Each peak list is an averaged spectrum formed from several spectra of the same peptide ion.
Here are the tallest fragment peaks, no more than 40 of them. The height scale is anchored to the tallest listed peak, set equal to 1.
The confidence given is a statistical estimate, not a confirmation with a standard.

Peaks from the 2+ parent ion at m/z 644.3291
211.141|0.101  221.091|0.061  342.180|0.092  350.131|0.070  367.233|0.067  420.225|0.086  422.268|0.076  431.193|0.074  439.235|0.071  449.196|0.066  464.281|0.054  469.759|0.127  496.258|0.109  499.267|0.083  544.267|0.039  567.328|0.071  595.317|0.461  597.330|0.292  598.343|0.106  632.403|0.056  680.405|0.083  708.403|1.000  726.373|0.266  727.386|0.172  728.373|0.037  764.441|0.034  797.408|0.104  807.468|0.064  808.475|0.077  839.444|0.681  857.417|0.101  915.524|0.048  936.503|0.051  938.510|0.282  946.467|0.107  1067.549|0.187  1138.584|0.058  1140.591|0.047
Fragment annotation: {"y2 +AM": 221.091, "y3 +E": 350.131, "y4 +V": 449.196, "y9": 946.467, "b2 +PI": 211.141, "b3 +M": 342.180, "b4 +P": 439.235, "b5 +G": 496.258, "b6 +V": 595.317, "b7 +L": 708.403, "b8 +M": 839.444, "b9 +V": 938.510, "b10 +E": 1067.549, "b11 +A": 1138.584, "y4-H2O": 431.193, "a6": 567.328, "a7": 680.405, "internal PGVL": 367.233, "internal PGVLMV": 597.330, "internal PGVLMV+i": 598.343}
Peptide: PIMPGVLMVEAM
Match confidence: confident
Competing matches: -
Modified residues: none
Molecular formula: C57H98N12O15S3
Monoisotopic mass: 1286.6437 Da
Matched intensity: 73%
Order not fixed by the main ion series: P1-I2

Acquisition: The origin of the sample is Zea mays. Fragmentation = CID.